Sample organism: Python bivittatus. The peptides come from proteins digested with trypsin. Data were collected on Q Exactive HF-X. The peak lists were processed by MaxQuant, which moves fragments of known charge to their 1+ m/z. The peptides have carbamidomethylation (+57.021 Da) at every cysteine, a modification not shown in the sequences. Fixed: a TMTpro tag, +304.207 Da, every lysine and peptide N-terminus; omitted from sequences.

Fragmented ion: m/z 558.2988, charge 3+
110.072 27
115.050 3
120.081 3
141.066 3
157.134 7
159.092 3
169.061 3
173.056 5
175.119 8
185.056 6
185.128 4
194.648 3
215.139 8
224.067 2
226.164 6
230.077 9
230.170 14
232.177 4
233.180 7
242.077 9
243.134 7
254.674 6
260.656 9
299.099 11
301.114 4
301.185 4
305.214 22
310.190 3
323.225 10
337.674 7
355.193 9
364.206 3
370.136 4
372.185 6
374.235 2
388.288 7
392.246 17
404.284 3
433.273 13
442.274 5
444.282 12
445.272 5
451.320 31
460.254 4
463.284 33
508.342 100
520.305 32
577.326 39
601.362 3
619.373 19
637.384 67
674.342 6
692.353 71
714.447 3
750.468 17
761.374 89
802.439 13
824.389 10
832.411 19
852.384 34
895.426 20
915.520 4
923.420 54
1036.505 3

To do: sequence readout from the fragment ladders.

At charge 3+, a precursor m/z of 558.2988 gives a neutral mass of 1671.875 Da.

y series (read from the C-terminus; start 19.018, water plus a proton):
y1 451.320: +432.302 = K(+304.21)
y2 508.342: +57.022 = G
y3 637.384: +129.042 = E
y4 750.468: +113.084 = L/I
Remainder from the last y ion to MH+: 922.41 = a stretch that the mass alone does not identify

The b series is read from the N-terminus and starts from a proton (1.007):
b1 392.246: +391.239 = S with the terminal +304.21
b2 463.284: +71.038 = A
b3 520.305: +57.021 = G
b4 577.326: +57.021 = G
b5 692.353: +115.027 = D
b6 852.384: +160.031 = C(+57.02)
b7 923.420: +71.036 = A
b8 1036.505: +113.085 = L/I
Last b ion to MH+ minus water: 618.37 = a gap (could be K(+304.21) + W, in either order)

The matching sequence is SAGGDCALEGK, which has a calculated mass of 1671.875 Da. The masses do not tell L from I, so that choice is not read from the ladders.

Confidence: 99%
Ions assigned:
mz,ion
451.320,y1
226.164,y1(2+)
508.342,y2
254.674,y2(2+)
637.384,y3
750.468,y4
392.246,b1
463.284,b2
520.305,b3
577.326,b4
692.353,b5
852.384,b6
923.420,b7
1036.505,b8
619.373,y3-18
310.190,y3-18(2+)
445.272,b2-18
674.342,b5-18
824.389,a6
895.426,a7
115.050,GG internal
157.134,AL-28 internal
173.056,GD internal
185.128,AL internal
215.139,LE-28 internal
230.077,GGD internal
243.134,LE internal
301.114,AGGD internal
305.214,cleaved tag